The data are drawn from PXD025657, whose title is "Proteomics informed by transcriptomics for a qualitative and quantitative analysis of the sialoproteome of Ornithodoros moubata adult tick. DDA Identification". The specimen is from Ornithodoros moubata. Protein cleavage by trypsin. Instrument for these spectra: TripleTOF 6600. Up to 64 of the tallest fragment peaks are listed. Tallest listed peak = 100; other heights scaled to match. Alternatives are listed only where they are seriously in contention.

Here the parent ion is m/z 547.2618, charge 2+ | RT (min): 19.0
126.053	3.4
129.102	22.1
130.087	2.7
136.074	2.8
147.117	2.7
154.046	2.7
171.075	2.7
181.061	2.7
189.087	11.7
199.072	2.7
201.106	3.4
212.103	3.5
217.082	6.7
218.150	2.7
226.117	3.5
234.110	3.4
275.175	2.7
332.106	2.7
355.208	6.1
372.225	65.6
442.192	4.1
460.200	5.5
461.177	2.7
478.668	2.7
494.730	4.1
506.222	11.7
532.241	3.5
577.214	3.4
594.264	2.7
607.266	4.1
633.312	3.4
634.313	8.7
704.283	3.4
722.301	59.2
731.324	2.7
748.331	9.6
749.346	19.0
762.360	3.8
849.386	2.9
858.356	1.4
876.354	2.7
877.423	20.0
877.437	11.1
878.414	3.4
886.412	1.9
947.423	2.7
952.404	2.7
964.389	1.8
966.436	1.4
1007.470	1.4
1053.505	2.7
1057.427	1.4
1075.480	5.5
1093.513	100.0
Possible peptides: {"SEKDFDPGAK": "99%"}
Modified residues: none
Chemical formula: C47H72N12O18
Theoretical neutral mass: 1092.5088 Da
Backbone bonds with an ion: 8 of 9
Protein match: Angiotensin-converting enzyme (A0A1Z5L0U6)
Organism: Ornithodoros moubata
Marked peaks:
m/z 129.102: y1-18
m/z 130.087: y1-17
m/z 189.087: a2
m/z 199.072: b2-18
m/z 217.082: b2
m/z 218.150: y2
m/z 226.117: internal PGA
m/z 275.175: y3
m/z 372.225: y4
m/z 442.192: b4-18
m/z 460.200: b4
m/z 506.222: internal KDFD
m/z 607.266: b5
m/z 634.313: y6
m/z 704.283: b6-18
m/z 722.301: b6
m/z 731.324: y7-18
m/z 749.346: y7
m/z 858.356: b8-18
m/z 877.437: y8
m/z 947.423: b9
m/z 1093.513: precursor